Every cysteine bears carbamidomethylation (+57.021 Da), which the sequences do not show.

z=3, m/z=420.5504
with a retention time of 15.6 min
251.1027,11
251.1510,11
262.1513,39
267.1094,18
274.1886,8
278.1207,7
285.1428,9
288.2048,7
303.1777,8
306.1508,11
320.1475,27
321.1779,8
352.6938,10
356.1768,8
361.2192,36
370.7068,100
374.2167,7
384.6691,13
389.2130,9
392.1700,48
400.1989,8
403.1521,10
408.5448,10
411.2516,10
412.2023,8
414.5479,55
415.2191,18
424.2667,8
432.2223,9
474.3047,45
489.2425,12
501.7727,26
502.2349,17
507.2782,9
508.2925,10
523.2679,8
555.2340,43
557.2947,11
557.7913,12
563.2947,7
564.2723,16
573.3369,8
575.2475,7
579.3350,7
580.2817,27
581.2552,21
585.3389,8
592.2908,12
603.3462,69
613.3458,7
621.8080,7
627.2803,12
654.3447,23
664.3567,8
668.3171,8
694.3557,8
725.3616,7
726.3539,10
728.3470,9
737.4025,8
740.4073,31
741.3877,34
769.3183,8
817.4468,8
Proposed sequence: QEYVHELVSR (prob. 0.99)
Theoretical neutral mass: 1258.6306 Da
Precursor mass error: -1.0 ppm
Explained intensity: 48%
Cleavages seen: 6 of 9
Observed mass: 1258.629 Da
Residues the ladder does not order: Q1-E2, Y3-V4, S9-R10
Fragment annotation: 262.1513 = y2; 267.1094 = int HE; 320.1475 = b5-H2O²⁺; 361.2192 = y3; 370.7068 = y6²⁺; 384.6691 = b6-H2O²⁺; 400.1989 = int YVH; 414.5479 = prec-H2O³⁺; 474.3047 = y4; 501.7727 = y8²⁺; 502.2349 = b4-H2O; 557.2947 = y9-H2O²⁺; 557.7913 = y9-H2O²⁺ iso1; 585.3389 = y5-H2O; 603.3462 = y5; 740.4073 = y6; 769.3183 = b6-NH3

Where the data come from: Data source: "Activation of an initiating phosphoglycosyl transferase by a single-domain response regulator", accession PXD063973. The biological material was derived from Myxococcus xanthus DK 1622. Proteins were proteolysed with trypsin. Instrument used: Orbitrap Exploris 480. Fragmentation used: HCD.